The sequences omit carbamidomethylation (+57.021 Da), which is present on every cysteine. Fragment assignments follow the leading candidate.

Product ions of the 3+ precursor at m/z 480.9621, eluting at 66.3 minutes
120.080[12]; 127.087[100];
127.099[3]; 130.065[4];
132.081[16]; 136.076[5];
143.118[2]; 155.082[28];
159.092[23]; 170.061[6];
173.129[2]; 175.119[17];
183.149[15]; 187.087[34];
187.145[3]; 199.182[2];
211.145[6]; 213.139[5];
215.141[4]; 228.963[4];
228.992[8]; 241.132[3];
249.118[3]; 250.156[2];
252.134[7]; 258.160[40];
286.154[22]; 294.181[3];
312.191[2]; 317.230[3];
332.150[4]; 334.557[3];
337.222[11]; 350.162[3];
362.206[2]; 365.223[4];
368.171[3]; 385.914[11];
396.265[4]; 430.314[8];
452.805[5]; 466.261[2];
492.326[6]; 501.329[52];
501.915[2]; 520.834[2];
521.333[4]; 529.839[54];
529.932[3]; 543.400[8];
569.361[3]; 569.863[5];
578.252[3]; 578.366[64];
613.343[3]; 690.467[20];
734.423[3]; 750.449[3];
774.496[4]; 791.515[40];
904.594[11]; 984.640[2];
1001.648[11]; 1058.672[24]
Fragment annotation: 175.12: y1; 317.23: y2; 430.31: y3; 543.40: y4; 690.47: y5; 791.52: y6; 396.27: y6++; 904.59: y7; 452.81: y7++; 1001.65: y8; 501.33: y8++; 1058.67: y9; 529.84: y9++; 578.37: y10++; 385.91: y10+++; 286.15: b2; 337.22: y5-NH3++; 774.50: y6-NH3; 492.33: y8-H2O++; 520.83: y9-H2O++; 521.33: y9-NH3++; 569.36: y10-H2O++; 258.16: a2; 127.09: internal PG-CO; 155.08: internal PG; 183.15: internal PL-CO; 187.15: internal LT-CO; 211.15: internal PL; 215.14: internal LT; 252.13: internal PGP; 294.18: internal PLT-H2O; 312.19: internal PLT; 362.21: internal LTF; 120.08: immonium F; 159.09: immonium W
Possible sequences:
1) VWPGPLTFILK[Methyl]R, good
Mods: methylation on K11
Elemental formula: C72H113N17O14
Calculated monoisotopic mass: 1439.8653 Da
Error: -0.6 ppm
Matched intensity: 82%
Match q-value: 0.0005
Measured neutral mass: 1439.864 Da

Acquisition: The sample: organism: Metallosphaera javensis; material: whole cells; treatment: none (host monoculture). Digestion protease: trypsin. Fragmentation: HCD; instrument: Orbitrap Exploris 480.